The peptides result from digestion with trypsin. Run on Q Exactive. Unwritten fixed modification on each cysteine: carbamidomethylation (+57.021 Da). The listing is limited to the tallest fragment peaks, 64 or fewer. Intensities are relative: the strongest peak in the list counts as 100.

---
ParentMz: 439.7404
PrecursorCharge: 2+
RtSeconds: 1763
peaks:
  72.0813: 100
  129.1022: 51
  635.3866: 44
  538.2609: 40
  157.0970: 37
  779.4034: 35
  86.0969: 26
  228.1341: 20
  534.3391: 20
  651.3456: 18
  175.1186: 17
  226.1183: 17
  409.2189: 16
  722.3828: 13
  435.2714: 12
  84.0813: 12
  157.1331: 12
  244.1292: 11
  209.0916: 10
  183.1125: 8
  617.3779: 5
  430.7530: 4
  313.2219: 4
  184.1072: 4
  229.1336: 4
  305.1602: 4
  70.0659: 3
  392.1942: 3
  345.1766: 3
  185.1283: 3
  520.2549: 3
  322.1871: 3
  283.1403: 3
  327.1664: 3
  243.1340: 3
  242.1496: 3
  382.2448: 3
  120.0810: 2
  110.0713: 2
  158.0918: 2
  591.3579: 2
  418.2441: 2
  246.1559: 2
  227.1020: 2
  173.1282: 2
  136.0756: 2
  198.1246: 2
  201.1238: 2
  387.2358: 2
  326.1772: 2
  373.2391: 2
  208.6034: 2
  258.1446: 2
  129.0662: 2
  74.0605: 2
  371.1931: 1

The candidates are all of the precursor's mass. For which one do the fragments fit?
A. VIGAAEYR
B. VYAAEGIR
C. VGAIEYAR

(C)
Matched b and y ions stand at 3 for A, 2 for B and 10 for C.

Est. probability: 99%
Fragment annotation: 72.0813 (Imm-V), 129.1022 (a2), 538.2609 (y4), 157.0970 (b2), 779.4034 (y7), 86.0969 (Imm-L/I), 228.1341 (b3), 651.3456 (y5), 175.1186 (y1), 409.2189 (y3), 722.3828 (y6), 157.1331 (internal-AI-CO), 392.1942 (y3-NH3), 185.1283 (internal-AI), 520.2549 (y4-H2O), 243.1340 (internal-IE), 242.1496 (internal-GAI), 158.0918 (y1-NH3), 246.1559 (y2), 136.0756 (Imm-Y), 326.1772 (y5^2), 129.0662 (internal-GA), 371.1931 (internal-GAIE)
Likely interfering peptide: DKTVIFR/2 at m/z 439.76, with 244.1292 (b2), 322.1871 (y2), 345.1766 (b3), 435.2714 (y3), 534.3391 (y4), 635.3866 (y5)